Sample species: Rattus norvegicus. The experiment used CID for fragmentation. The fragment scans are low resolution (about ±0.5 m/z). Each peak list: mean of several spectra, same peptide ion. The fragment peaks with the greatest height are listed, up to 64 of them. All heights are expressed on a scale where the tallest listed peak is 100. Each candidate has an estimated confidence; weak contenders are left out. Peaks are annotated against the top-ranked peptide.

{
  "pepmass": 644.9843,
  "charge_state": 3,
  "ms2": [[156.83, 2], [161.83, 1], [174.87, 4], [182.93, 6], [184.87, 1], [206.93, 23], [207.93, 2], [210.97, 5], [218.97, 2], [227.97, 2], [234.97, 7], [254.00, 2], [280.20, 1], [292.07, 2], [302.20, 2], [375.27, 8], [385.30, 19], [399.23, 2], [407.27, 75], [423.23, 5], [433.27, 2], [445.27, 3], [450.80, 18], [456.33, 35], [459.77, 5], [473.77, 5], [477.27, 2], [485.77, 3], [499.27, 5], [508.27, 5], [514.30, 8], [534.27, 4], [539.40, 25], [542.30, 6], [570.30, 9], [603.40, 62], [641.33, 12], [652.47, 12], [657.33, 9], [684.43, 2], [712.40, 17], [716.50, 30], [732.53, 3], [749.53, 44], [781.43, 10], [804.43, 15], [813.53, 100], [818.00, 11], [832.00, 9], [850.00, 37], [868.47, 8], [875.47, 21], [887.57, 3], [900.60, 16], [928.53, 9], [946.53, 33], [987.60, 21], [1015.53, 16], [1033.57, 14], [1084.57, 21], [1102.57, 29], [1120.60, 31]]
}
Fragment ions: 813.53 [y7] | 407.27 [y7^2] | 603.40 [y5] | 850.00 [y16^2] | 456.33 [y4] | 946.53 [b9] | 1120.60 [b11] | 716.50 [y6] | 1102.57 [b11-H2O] | 875.47 [b8] | 987.60 [y9] | 385.30 [y3] | 450.80 [y8^2] | 900.60 [y8] | 1015.53 [b10-H2O] | 804.43 [b7] | 1033.57 [b10] | 928.53 [b9-H2O] | 657.33 [b6] | 508.27 [b10-H2O^2] | 473.77 [b9^2] | 302.20 [y5^2]
Possible peptides:
- SFGNNHFAASSPLM[Oxidation]APLR [confident]
Calculated mass: 1931.9312 Da | Explained intensity: 67% | Taxon: Rattus norvegicus | Order not fixed by the main ion series: S1-F2, G3-H6, P16-R18